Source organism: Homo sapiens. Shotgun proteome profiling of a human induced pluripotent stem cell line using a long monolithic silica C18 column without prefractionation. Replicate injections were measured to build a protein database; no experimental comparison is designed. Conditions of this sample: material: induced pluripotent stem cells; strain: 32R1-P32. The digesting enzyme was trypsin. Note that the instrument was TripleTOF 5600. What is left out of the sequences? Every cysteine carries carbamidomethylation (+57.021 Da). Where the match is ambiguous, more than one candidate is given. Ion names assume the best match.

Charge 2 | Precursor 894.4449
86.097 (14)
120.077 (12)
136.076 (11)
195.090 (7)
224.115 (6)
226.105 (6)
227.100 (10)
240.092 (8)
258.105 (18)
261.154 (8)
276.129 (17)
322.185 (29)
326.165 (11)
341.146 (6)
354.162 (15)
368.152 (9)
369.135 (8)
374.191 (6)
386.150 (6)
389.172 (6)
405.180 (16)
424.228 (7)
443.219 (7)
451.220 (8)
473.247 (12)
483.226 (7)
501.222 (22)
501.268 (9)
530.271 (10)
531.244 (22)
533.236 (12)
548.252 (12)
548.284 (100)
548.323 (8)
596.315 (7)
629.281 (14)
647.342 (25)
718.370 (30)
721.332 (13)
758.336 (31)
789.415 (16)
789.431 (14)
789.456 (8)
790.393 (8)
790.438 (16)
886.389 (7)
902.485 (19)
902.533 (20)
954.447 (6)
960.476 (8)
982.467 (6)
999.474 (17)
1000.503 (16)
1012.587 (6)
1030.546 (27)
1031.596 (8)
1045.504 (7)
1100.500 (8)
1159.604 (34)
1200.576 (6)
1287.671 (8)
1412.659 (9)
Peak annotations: 548.28 (y4); 1159.60 (y10); 758.34 (b6); 718.37 (y6); 322.19 (y2); 1030.55 (y9); 647.34 (y5); 501.22 (b4); 531.24 (y4-NH3); 999.47 (b8); 354.16 (b3); 86.10 (immonium L/I); 789.43 (y7); 629.28 (b5); 533.24 (internal FQEQ); 326.17 (a3); 530.27 (y4-H2O); 451.22 (y3); 1287.67 (y11); 483.23 (b4-H2O); 886.39 (b7); 982.47 (b8-NH3)
Rank 1: [Gln->pyro-Glu]-QEIFQEQLAAVPEFR, near certain, 99%
Mods: cyclisation to pyroglutamate on the N-terminus; Calculated mass: 1786.8890 Da; Precursor mass error: -7.7 ppm; Bonds covered: 11 of 14; Observed mass: 1786.875 Da; Order taken from the database: Q1-I3, F14-R15